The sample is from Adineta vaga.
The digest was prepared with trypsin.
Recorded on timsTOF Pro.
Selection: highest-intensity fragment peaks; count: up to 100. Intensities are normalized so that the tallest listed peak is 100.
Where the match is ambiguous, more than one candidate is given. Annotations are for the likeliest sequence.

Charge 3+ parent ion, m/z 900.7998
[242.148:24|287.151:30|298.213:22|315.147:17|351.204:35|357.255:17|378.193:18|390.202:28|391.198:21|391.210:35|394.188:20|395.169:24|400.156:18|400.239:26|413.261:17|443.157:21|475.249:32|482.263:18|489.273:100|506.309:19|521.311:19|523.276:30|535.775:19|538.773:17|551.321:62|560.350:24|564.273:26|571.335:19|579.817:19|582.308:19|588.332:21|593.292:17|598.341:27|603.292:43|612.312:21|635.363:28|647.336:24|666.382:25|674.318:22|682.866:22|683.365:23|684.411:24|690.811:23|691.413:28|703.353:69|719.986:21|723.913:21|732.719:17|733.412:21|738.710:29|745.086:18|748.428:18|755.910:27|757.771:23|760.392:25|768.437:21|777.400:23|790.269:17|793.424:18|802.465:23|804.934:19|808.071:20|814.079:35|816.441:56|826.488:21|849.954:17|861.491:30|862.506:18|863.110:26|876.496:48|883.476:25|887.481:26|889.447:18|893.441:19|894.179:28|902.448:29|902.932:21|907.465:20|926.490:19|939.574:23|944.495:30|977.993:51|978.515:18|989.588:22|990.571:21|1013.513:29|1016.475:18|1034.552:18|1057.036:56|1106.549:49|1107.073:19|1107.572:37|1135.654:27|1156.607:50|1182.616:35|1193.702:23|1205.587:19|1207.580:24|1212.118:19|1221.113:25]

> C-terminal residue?
It is lysine (K).

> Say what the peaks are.
351.204	y3 +GFK
551.321	y5 +SI
816.441	y7 +HQ
887.481	y8 +A
944.495	y9 +G
523.276	y10²⁺ +T
1205.587	y11 +C[+57.0215]
603.292	y11²⁺
703.353	y13²⁺ +SI
977.993	y18²⁺
1013.513	y19²⁺ +A
1057.036	y20²⁺ +S
1106.549	y21²⁺ +V
814.079	y23³⁺ +EV
863.110	y24³⁺ +F
390.202	b3 +LFE
489.273	b4 +V
588.332	b5 +V
883.476	b8 +SAH
1182.616	b11 +DLA
907.465	b17²⁺
926.490	y9-H2O
1212.118	y23-NH3²⁺
682.866	b13-H2O²⁺
560.350	a5
298.213	int(LAI)
683.365	b13-H2O²⁺ 13C

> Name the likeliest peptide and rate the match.
* LFEVVSAHDLAISIC[+57.0215]TGAHQSIGFK (99%)